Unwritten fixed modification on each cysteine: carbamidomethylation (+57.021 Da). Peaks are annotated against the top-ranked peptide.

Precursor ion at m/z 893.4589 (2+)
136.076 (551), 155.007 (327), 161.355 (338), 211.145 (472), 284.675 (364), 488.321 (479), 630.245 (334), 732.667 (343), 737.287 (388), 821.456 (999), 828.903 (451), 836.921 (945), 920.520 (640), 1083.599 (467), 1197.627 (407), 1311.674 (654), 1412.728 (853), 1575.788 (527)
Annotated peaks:
488.321,y4
821.456,y7 +FAD
920.520,y8 +V
1083.599,y9 +Y
1197.627,y10 +N
1311.674,y11 +N
1412.728,y12 +T
1575.788,y13 +Y
836.921,y14^2 +P
211.145,b2 +LP
136.076,immonium Y
Best candidate: LPYTNNYVFADIISR
Estimated probability: 0.99
Modified residues: none
Precursor error: -3.6 ppm
Protein: Alkaline phosphatase (AO090120000280, Q2U6D9)
Measured neutral mass: 1784.903 Da
Stretches of unproven order: F9-D11, I12-R15

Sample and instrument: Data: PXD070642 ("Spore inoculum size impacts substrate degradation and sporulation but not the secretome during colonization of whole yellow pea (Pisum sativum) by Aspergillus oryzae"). The study's record names Lathyrus oleraceus and Aspergillus oryzae RIB40. The sample: material: aqueous extract of colonized pea; time: 7 days; medium: whole yellow pea (solid-state fermentation). The proteins underwent trypsin digestion. Measured on Orbitrap Exploris 480.